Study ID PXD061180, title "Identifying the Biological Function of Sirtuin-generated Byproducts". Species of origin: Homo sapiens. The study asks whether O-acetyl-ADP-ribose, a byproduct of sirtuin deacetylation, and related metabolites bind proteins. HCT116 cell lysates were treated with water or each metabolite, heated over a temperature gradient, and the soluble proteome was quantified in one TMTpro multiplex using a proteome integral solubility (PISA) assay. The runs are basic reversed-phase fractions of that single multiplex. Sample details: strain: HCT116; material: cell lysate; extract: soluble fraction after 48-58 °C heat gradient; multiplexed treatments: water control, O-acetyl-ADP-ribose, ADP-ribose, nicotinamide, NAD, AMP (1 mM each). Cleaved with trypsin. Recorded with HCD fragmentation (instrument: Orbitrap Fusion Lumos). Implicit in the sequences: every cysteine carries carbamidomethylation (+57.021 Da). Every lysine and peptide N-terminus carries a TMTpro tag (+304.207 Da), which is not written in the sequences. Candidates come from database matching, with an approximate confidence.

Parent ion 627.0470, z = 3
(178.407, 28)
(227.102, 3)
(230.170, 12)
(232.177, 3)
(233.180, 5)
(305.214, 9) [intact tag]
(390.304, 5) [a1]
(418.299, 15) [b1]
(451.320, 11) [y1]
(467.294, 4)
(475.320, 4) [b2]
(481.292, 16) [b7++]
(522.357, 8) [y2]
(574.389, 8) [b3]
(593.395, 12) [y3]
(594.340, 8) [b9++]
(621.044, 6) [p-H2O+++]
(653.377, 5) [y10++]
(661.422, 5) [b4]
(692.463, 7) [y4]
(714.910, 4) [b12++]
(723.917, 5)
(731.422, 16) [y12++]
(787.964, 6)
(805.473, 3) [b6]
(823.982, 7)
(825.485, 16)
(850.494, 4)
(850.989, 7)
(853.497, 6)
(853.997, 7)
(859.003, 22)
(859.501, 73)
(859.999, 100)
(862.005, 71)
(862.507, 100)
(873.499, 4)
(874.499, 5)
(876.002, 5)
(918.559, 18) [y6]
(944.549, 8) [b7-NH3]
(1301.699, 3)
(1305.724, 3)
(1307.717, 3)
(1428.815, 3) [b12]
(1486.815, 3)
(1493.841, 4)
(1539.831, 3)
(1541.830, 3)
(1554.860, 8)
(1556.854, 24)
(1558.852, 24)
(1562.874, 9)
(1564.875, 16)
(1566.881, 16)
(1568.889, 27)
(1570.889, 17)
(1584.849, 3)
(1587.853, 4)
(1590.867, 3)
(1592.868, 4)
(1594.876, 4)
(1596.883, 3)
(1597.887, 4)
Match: LGVSGSRPEVAAK
How sure: near certain
PTMs: only the fixed ones
Elemental formula: C70[13C]14H145N19[15N]4O24
Monoisotopic mass: 1878.1184 Da
Matched intensity: 20%
Bond coverage: 10 of 12
Protein: Uncharacterized protein KIAA1671 (KIAA1671, Q9BY89)
Location: 169-181
Order not shown by the fragments: G5-S6, P8-E9